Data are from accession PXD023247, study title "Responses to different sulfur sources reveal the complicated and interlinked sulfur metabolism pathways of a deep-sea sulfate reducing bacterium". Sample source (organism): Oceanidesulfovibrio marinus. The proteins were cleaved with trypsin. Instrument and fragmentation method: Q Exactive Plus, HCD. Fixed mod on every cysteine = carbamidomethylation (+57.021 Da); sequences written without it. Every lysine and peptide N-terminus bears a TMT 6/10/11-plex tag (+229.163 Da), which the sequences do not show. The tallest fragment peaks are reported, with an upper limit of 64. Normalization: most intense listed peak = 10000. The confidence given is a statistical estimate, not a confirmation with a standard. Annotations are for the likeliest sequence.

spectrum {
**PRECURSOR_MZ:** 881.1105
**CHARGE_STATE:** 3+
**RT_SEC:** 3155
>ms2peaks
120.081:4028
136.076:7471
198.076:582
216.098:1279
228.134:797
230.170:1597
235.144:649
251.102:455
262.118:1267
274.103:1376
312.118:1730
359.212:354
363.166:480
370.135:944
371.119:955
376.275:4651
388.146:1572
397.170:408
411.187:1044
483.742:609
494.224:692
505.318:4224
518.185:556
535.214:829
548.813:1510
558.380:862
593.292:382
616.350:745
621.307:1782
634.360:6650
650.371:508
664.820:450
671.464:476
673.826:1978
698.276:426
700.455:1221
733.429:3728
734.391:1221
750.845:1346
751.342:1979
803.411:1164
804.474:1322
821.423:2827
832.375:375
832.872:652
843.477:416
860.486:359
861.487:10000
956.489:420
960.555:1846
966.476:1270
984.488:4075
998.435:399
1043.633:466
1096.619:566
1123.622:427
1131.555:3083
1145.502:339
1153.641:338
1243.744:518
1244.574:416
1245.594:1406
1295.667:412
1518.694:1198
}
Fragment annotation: [(376.275, "y1"), (505.318, "y2"), (634.360, "y3"), (733.429, "y4"), (861.487, "y6"), (960.555, "y7"), (1123.622, "y8"), (1295.667, "y10"), (359.212, "b1"), (621.307, "b3"), (734.391, "b4"), (821.423, "b5"), (984.488, "b6"), (1131.555, "b7"), (1245.594, "b8"), (1518.694, "b11"), (616.350, "y3-H2O"), (843.477, "y6-H2O"), (803.411, "b5-H2O"), (966.476, "b6-H2O"), (956.489, "a6"), (216.098, "internal-NT"), (228.134, "internal-VGA"), (251.102, "internal-SY"), (262.118, "internal-FN"), (274.103, "internal-TGD"), (363.166, "internal-FNT"), (388.146, "internal-NTGD"), (120.081, "F immonium"), (136.076, "Y immonium"), (230.170, "cleaved tag")]
Suggested sequence: EFDLSYFNTGDYVGAVEEK
Confidence in the match: 99%
Modified residues: only the fixed ones; Theoretical neutral mass: 2640.3001 Da; Mass error: +3.6 ppm; Matched intensity: 74%; Source protein: Alpha-1,4 glucan phosphorylase (DQK91_00720, A0A6P1ZKK9); Neutral mass: 2640.310 Da